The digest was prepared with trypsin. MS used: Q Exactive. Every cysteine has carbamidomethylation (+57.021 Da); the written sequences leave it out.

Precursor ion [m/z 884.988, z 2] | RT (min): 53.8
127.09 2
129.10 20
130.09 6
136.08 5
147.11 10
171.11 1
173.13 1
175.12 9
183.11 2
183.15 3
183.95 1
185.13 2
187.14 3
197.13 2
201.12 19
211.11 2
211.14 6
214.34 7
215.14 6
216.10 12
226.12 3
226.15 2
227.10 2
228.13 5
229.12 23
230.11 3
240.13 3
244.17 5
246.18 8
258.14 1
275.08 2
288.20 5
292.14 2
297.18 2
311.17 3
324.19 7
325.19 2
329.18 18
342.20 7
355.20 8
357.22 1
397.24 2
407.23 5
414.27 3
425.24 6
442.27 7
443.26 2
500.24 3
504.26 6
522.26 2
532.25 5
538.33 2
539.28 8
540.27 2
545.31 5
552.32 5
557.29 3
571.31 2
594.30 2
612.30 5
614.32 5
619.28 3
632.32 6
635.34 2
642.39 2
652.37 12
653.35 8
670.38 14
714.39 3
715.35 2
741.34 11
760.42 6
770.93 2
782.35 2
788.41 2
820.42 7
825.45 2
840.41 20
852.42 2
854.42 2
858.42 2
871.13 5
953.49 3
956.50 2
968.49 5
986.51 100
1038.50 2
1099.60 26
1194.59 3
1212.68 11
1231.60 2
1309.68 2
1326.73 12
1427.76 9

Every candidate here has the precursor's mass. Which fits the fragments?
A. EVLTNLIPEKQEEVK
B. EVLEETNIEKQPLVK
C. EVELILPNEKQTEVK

A fits best. The b and y ion matches total 16 for A, 7 for B and 4 for C.

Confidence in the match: almost certain
Ion assignments: 147.11 is y1, 246.18 is y2, 504.26 is y4, 632.32 is y5, 760.42 is y6, 986.51 is y8, 1099.60 is y9, 1212.68 is y10, 1326.73 is y11, 1427.76 is y12, 714.39 is y12++, 770.93 is y13++, 229.12 is b2, 342.20 is b3, 557.29 is b5, 670.38 is b6, 129.10 is y1-H2O, 130.09 is y1-NH3, 357.22 is y3-H2O, 614.32 is y5-H2O, 211.11 is b2-H2O, 324.19 is b3-H2O, 425.24 is b4-H2O, 539.28 is b5-H2O, 540.27 is b5-NH3, 652.37 is b6-H2O, 653.35 is b6-NH3, 201.12 is a2, 183.15 is internal IP-CO, 187.14 is internal LT-CO, 197.13 is internal LT-H2O, 211.14 is internal IP, 215.14 is internal LT, 216.10 is internal TN, 227.10 is internal PE, 228.13 is internal NL, 240.13 is internal EK-H2O, 258.14 is internal EK, 311.17 is internal LTN-H2O, 329.18 is internal LTN, 355.20 is internal PEK, 442.27 is internal LTNL, 612.30 is internal PEKQE, 741.34 is internal PEKQEE